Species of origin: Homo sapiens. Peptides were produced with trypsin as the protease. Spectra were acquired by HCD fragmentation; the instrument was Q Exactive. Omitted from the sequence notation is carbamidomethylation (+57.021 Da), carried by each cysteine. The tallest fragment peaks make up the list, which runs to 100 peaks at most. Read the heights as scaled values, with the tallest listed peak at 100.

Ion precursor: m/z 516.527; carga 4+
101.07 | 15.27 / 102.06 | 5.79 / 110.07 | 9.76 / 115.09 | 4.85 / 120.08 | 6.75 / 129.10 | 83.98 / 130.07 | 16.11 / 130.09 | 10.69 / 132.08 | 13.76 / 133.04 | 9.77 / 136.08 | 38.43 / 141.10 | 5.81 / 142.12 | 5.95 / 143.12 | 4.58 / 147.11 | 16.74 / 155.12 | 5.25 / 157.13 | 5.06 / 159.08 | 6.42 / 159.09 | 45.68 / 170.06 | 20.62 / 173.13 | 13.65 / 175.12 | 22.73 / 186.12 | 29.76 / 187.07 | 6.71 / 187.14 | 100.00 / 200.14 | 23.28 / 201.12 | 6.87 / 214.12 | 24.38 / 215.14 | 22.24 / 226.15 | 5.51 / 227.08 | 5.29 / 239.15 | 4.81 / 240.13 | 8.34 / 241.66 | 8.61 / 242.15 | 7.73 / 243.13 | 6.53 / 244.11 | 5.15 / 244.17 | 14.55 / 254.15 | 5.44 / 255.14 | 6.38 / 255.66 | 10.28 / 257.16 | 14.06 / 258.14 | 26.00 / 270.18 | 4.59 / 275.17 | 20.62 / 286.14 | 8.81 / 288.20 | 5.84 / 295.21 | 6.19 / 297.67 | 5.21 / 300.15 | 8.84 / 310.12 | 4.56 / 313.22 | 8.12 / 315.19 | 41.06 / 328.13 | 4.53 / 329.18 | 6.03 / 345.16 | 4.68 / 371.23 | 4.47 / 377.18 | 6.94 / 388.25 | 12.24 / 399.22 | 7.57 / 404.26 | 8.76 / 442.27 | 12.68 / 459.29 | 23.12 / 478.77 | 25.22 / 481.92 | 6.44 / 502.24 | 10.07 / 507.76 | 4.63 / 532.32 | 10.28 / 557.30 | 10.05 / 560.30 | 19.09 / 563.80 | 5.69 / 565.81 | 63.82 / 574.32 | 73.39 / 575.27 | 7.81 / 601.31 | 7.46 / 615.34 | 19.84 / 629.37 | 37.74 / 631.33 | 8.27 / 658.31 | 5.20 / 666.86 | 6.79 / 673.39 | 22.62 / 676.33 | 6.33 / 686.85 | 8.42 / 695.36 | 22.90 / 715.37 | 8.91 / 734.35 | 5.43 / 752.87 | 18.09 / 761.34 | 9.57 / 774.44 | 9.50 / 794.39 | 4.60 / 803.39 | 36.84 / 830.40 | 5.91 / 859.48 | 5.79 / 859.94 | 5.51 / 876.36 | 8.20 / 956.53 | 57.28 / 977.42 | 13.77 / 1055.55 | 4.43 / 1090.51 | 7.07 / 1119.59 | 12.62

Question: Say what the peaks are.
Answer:
y1+: 147.11
y2+: 275.17
y3+: 388.25
y4+: 459.29
y5+: 574.32
y6+: 673.39
y7+: 774.44
b2+: 200.14
b3+: 313.22
b4+: 442.27
b6+: 715.37
b10++: 563.80
y1-H2O+: 129.10
y1-NH3+: 130.09
y2-H2O+: 257.16
y2-NH3+: 258.14
y3-NH3+: 371.23
y5-NH3+: 557.30
b3-H2O+: 295.21
b12-H2O++: 686.85
b14-NH3++: 794.39
VDA internal: 286.14
DAI internal: 300.15
VDAI internal: 399.22
imm. Q: 101.07
imm. E: 102.06
imm. Y: 136.08
imm. W: 159.09

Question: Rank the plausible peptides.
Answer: AKLESWKEGPYTVDAIQK (0.99)
Looks chimeric with: TINVYPNFRPTPK (3+), giving b2+ 215.14, y2+ 244.17, b3+ 329.18, y7+ 859.48, y8+ 956.53, y9+ 1119.59